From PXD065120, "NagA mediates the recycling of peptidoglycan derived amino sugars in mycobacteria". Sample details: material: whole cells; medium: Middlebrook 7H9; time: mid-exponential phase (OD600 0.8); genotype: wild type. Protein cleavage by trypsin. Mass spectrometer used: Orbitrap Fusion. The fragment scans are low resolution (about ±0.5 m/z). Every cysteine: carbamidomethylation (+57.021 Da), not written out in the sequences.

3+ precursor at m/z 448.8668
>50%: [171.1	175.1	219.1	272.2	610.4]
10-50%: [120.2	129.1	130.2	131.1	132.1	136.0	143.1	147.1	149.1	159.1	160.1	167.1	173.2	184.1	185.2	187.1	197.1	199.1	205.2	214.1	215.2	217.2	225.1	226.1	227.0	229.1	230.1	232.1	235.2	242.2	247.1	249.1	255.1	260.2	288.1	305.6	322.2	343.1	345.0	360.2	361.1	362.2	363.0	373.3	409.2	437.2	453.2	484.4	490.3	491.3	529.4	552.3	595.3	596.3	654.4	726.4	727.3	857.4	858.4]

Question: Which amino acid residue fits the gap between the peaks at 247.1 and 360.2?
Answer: Observed difference: 113.1. Matching residue: leucine or isoleucine (L/I). Residue mass: 113.1.

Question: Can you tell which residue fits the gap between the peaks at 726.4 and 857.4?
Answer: That is a gap of 131.0, so it matches methionine (M) (residue mass 131.0).

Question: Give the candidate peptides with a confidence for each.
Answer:
- DMLQMMGEHPR (confidence 99%)

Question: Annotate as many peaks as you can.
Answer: 175.1 (y1) | 205.2 (y3²⁺) | 219.1 (a2) | 229.1 (b2-H2O) | 247.1 (b2) | 255.1 (y2-NH3) | 272.2 (y2) | 360.2 (b3) | 409.2 (y3) | 595.3 (y5) | 596.3 (y5 iso1) | 726.4 (y6) | 727.3 (y6 iso1) | 857.4 (y7) | 858.4 (y7 iso1)

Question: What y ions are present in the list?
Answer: y1, y2, y3, y5, y6 and y7.

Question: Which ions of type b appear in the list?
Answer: b2 and b3.